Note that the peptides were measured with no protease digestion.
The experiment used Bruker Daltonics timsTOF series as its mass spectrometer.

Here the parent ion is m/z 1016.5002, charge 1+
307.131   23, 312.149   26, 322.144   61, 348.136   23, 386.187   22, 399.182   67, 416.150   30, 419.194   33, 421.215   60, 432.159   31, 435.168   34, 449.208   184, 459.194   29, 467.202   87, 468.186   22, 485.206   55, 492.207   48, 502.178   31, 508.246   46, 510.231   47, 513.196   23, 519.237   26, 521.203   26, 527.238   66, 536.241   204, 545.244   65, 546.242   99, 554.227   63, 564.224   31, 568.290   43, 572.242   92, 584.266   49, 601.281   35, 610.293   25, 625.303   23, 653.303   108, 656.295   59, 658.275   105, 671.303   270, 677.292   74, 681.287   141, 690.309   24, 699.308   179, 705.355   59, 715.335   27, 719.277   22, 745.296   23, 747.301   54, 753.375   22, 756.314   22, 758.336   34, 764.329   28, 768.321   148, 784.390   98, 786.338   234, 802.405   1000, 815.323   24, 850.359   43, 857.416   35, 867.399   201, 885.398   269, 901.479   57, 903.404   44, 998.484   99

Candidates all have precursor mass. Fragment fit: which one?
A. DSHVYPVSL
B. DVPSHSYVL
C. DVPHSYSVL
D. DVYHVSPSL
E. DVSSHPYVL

C
Matching b and y ions: 3 for A, 8 for B, 10 for C, 3 for D and 4 for E.

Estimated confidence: 99%
Annotation:
312.149: b3
322.144: PHS internal
421.215: a4
449.208: b4
485.206: PHSY internal
508.246: a5
536.241: b5
568.290: y5
572.242: PHSYS internal
671.303: a6
681.287: b6-H2O
699.308: b6
705.355: y6
758.336: a7
768.321: b7-H2O
784.390: y7-H2O
786.338: b7
802.405: y7
857.416: a8
867.399: b8-H2O
885.398: b8
901.479: y8
998.484: precursor-H2O